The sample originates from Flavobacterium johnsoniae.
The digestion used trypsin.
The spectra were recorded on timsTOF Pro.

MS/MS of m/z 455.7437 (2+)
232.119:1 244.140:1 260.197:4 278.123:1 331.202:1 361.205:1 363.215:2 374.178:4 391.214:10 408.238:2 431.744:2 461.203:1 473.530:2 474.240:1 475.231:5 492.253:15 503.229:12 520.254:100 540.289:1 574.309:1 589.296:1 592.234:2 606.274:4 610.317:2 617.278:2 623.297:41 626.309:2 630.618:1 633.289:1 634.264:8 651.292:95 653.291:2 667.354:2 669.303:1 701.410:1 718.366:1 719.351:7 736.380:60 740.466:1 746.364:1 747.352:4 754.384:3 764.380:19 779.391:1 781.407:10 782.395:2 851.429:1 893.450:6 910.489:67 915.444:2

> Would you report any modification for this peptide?
No, none.

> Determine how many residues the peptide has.
7 residues long.

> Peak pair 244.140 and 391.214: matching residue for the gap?
The two peaks differ by 147.074; this matches phenylalanine (F), residue mass 147.068.

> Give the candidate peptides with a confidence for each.
RSFEMIK (confidence 99%)

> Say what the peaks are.
- y2, 260.197
- y5, 667.354
- y6, 754.384
- b2, 244.140
- b3, 391.214
- b4, 520.254
- b5, 651.292
- b6, 764.380
- y6-H2O, 736.380
- b3-NH3, 374.178
- b4-NH3, 503.229
- b5-H2O, 633.289
- b5-NH3, 634.264
- b6-H2O, 746.364
- b6-NH3, 747.352
- a3, 363.215
- a5, 623.297
- prec, 910.489

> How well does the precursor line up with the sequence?
Taking 455.7444 as the calculated m/z, the error equals -1.5 ppm.

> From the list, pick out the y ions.
y2, y5 and y6.

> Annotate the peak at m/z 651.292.
m/z 651.292: b5, the first 5 residues (RSFEM), charge 1+.

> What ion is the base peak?
You are looking at b4 at m/z 520.254, which corresponds to the first 4 residues (RSFE), charge 1+.